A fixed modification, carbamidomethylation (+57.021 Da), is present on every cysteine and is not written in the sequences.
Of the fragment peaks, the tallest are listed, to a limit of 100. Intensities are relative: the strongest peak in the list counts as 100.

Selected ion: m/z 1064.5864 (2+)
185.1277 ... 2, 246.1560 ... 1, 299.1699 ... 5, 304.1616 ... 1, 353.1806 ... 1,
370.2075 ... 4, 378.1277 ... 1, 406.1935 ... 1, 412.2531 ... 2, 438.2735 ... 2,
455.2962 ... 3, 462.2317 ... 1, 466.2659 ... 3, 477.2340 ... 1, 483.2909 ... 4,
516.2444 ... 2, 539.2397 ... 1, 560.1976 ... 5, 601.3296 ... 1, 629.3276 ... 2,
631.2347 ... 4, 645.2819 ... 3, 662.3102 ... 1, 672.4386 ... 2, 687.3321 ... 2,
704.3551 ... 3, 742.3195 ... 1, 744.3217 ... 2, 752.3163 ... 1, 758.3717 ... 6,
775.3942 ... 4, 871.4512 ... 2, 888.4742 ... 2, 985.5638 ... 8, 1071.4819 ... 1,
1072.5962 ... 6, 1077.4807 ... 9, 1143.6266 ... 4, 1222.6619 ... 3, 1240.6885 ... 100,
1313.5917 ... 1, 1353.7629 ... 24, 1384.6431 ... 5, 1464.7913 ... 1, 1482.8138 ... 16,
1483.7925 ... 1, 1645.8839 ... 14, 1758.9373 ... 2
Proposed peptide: AIANLYELPASPSELSLIAR
Chance of being right: 0.99
Formula: C96H158N24O30
Calculated mass: 2127.1576 Da
Precursor error: +0.3 ppm
Explained intensity: 79%
Backbone bonds with an ion: 10 of 19
Organism: Sordaria macrospora
Precursor neutral mass: 2127.158 Da
Order taken from the database: A1-I2, A3-N4, P9-A10, P12-E14, L15-I18, A19-R20
Assignments:
m/z 246.1560: y2
m/z 672.4386: y6
m/z 985.5638: y9
m/z 1072.5962: y10
m/z 1240.6885: y12
m/z 1353.7629: y13
m/z 1482.8138: y14
m/z 1645.8839: y15
m/z 1758.9373: y16
m/z 185.1277: b2
m/z 370.2075: b4
m/z 483.2909: b5
m/z 775.3942: b7
m/z 888.4742: b8
m/z 455.2962: y4-NH3
m/z 1464.7913: y14-H2O
m/z 353.1806: b4-NH3
m/z 466.2659: b5-NH3
m/z 629.3276: b6-NH3
m/z 758.3717: b7-NH3
m/z 871.4512: b8-NH3
m/z 299.1699: int. IAN
m/z 406.1935: int. LYE
m/z 412.2531: int. IANL
m/z 462.2317: int. ANLY

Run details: The analysed material came from Sordaria macrospora. Experimental condition: strain: R19027 (wild type); genotype: wild type; genome: PRJNA391581; material: mycelium; time: 7 days; medium: BMM liquid medium; method: trypsin digestion, pH 8. The peptides result from digestion with trypsin.